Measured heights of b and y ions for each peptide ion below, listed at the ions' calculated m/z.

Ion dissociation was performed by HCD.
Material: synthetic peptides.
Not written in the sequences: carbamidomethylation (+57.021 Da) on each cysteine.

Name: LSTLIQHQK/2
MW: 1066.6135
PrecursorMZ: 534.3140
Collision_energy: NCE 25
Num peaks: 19
147.113 11 y1
201.123 24 b2
275.171 17 y2
302.171 19 b3
327.190 5 y5++
383.732 10 y6++
412.230 29 y3
415.255 25 b4
434.256 100 y7++
477.772 79 y8++
528.339 7 b5
540.289 43 y4
653.373 76 y5
656.398 5 b6
766.457 41 y6
793.457 14 b7
867.505 57 y7
921.515 11 b8
954.537 30 y8

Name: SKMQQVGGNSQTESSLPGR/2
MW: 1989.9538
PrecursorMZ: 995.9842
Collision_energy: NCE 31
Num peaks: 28
175.119 8 y1
216.134 20 b2
232.140 5 y2
329.193 80 y3
347.175 11 b3
442.277 9 y4
475.233 12 b4
529.309 10 y5
603.292 10 b5
616.341 19 y6
702.360 19 b6
745.384 9 y7
759.382 5 b7
846.432 13 y8
930.446 4 b9
952.468 3 y18++
974.490 5 y9
1017.478 2 b10
1061.522 15 y10
1175.565 6 y11
1232.587 20 y12
1289.608 100 y13
1375.627 3 b13
1388.676 36 y14
1516.735 22 y15
1644.794 13 y16
1662.775 4 b16
1775.834 8 y17

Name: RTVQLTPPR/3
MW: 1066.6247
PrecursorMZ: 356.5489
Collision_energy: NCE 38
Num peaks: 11
175.119 99 y1
185.116 9 y3++
243.145 4 b4++
258.156 26 b2
272.172 40 y2
357.224 72 b3
369.224 100 y3
470.272 28 y4
485.283 85 b4
583.356 10 y5
598.367 15 b5

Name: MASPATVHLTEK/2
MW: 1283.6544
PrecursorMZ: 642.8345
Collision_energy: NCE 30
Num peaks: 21
147.113 21 y1
203.085 39 b2
276.155 4 y2
290.117 25 b3
377.203 13 y3
449.753 8 y8++
490.287 10 y4
498.280 100 y9++
541.796 67 y10++
577.314 5 y11++
627.346 29 y5
726.414 13 y6
795.382 1 b8
827.462 36 y7
898.499 27 y8
908.466 2 b9
995.552 67 y9
1009.514 1 b10
1082.584 24 y10
1138.556 2 b11
1153.621 13 y11

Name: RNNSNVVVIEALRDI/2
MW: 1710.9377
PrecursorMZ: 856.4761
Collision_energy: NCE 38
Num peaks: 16
392.707 43 b7++
442.241 28 b8++
586.269 21 b5
587.351 68 y5
685.338 26 b6
716.394 18 y6
733.415 45 b13++
784.406 63 b7
790.929 67 b14++
883.474 100 b8
928.546 36 y8
996.559 43 b9
1125.601 78 b10
1240.726 24 y11
1309.722 23 b12
1327.758 29 y12

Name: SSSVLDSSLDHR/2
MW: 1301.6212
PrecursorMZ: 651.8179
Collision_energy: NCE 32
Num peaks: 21
175.071 13 b2
175.119 16 y1
262.103 25 b3
312.178 100 y2
357.680 4 y6++
361.172 19 b4
415.194 4 y7++
427.205 9 y3
471.736 18 y8++
474.256 4 b5
521.270 9 y9++
540.289 7 y4
564.786 12 y10++
589.283 2 b6
608.302 4 y11++
627.321 17 y5
714.353 51 y6
829.380 87 y7
942.464 81 y8
1041.532 10 y9
1128.564 8 y10

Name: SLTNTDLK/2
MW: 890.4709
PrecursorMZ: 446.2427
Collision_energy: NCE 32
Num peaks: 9
147.113 17 y1
201.123 27 b2
260.197 44 y2
375.224 8 y3
476.271 16 y4
517.262 3 b5
590.314 22 y5
691.362 100 y6
804.446 2 y7

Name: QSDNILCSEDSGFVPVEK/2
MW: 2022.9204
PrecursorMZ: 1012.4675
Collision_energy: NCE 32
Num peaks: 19
147.113 3 y1
216.098 4 b2
276.155 15 y2
331.125 3 b3
375.224 4 y3
445.168 10 b4
472.277 100 y4
558.252 6 b5
571.345 9 y5
671.336 3 b6
775.435 3 y7
831.367 1 b7
862.467 6 y8
977.494 3 y9
1106.536 2 y10
1193.568 8 y11
1353.599 11 y12
1466.683 10 y13
1579.767 1 y14

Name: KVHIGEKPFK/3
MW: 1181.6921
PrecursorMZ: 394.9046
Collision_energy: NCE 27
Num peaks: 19
147.113 43 y1
183.118 3 b3++
196.121 8 y3++
228.171 4 b2
268.171 3 b5++
294.181 16 y2
353.200 16 y6++
365.230 54 b3
391.234 91 y3
396.740 5 b7++
409.742 26 y7++
478.272 100 y8++
518.801 22 b9++
527.806 96 y9++
648.372 17 y5
664.378 12 b6
705.393 92 y6
792.473 5 b7
818.477 46 y7